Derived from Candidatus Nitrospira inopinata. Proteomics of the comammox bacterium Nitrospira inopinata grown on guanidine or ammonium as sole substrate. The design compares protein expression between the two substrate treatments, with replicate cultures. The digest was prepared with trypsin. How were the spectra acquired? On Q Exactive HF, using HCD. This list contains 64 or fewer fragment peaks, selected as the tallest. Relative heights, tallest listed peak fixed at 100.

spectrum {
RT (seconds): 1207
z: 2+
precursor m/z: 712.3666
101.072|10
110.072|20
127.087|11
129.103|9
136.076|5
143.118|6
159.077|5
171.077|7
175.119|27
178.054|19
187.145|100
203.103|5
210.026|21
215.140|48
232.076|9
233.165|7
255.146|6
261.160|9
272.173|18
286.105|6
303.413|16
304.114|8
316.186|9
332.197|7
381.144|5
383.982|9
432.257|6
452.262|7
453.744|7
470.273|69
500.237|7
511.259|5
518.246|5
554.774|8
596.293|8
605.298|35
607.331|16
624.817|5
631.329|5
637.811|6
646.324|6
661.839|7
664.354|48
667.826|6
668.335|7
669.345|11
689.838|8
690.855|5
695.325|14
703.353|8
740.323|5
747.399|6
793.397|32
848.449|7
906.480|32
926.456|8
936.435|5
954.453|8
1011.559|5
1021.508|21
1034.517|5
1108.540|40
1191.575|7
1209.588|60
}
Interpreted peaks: 175.119 [y_1] | 272.173 [y_2] | 470.273 [y_4] | 607.331 [y_5] | 664.354 [y_6] | 793.397 [y_7] | 906.480 [y_8] | 453.744 [y_8^2+] | 1021.508 [y_9] | 511.259 [y_9^2+] | 1108.540 [y_10] | 554.774 [y_10^2+] | 1209.588 [y_11] | 605.298 [y_11^2+] | 661.839 [y_12^2+] | 215.140 [b_2] | 316.186 [b_3] | 518.246 [b_5] | 631.329 [b_6] | 954.453 [b_9] | 255.146 [y_2-NH3] | 452.262 [y_4-H2O] | 1191.575 [y_11-H2O] | 596.293 [y_11-H2O^2+] | 500.237 [b_5-H2O] | 187.145 [a_2] | 926.456 [a_9] | 703.353 [p-H2O^2+] | 286.105 [int(TSD-H2O)] | 304.114 [int(TSD)] | 110.072 [immonium H]
Leading candidate: TLTSDLEGHPTPR
Probability correct: 0.99
Other candidates: n/a
PTMs: none | Mass error: +5.9 ppm | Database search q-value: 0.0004 | Neutral mass: 1422.719 Da | Residues whose order the peaks leave open: P10-T11